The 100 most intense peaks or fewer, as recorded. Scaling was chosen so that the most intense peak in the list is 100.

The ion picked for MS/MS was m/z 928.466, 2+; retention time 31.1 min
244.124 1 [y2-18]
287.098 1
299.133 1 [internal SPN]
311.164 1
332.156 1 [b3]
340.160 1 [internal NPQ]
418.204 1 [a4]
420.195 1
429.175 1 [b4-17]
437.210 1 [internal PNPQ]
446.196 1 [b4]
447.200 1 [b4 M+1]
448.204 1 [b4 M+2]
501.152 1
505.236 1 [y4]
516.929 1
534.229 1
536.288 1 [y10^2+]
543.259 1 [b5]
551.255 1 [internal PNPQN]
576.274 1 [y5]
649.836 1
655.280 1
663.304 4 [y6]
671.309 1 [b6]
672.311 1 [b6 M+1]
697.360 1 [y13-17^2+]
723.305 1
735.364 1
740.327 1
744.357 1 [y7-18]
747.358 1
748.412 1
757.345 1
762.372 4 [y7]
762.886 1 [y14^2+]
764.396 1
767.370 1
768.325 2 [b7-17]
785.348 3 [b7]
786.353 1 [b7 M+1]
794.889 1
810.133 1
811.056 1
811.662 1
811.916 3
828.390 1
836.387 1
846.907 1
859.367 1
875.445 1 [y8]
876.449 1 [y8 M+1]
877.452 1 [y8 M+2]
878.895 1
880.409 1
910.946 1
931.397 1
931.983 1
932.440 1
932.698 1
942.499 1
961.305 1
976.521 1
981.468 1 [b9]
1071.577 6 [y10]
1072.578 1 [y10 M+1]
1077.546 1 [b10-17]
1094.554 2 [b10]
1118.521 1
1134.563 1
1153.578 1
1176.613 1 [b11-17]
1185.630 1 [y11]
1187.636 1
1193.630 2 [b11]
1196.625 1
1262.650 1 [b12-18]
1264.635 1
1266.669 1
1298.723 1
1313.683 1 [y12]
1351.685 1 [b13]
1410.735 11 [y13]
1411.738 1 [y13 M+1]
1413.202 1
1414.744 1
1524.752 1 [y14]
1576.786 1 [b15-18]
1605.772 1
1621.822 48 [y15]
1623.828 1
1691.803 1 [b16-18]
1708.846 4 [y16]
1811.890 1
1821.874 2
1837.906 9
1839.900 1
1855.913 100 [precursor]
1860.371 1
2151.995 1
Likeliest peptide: FSPNPQNPVIVSAGWDK
Match probability: 99%
Modifications: none | Monoisotopic mass: 1854.9264 Da | Share of listed intensity explained: 87% | Cleavages seen: 12 of 16 | Protein match: Guanine nucleotide-binding protein subunit beta-like protein (PDIGIT_LOCUS3301, A0A9W4U5K9) | Residues: 156-172 | Protein's organism: Periconia digitata

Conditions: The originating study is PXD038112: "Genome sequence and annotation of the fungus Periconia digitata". This sample is of Periconia digitata origin. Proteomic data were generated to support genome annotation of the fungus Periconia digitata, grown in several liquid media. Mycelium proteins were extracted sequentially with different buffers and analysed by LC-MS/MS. Conditions of this sample: strain: Y3 (CNCM I-4278); material: mycelium. Proteins were cut into peptides with trypsin. Note that the instrument was timsTOF Pro.